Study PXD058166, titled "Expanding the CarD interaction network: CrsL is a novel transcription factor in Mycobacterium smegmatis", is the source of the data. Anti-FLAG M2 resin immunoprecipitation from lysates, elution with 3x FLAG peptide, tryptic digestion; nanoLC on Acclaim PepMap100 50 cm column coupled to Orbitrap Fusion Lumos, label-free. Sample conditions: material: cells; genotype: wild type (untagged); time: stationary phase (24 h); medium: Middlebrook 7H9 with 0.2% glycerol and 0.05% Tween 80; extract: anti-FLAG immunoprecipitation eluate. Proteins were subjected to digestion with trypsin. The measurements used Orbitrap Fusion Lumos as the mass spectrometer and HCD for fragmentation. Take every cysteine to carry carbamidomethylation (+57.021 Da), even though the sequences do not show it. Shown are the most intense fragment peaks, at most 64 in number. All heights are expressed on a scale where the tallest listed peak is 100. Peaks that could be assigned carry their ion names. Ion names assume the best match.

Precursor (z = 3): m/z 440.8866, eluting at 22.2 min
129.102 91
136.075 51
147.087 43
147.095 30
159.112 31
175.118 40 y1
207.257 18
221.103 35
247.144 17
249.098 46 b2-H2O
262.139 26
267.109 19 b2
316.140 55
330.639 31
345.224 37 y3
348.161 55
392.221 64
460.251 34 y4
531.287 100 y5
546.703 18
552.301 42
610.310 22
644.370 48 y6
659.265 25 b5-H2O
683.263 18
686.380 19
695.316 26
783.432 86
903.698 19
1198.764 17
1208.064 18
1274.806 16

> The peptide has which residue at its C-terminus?
Arginine, i.e. R.

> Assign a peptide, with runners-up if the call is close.
EHWSHLADAVR - firm

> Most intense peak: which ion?
The peak at m/z 531.287 is the ion y5, which here means the last 5 residues (ADAVR), charge 1+.

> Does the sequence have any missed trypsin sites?
Zero.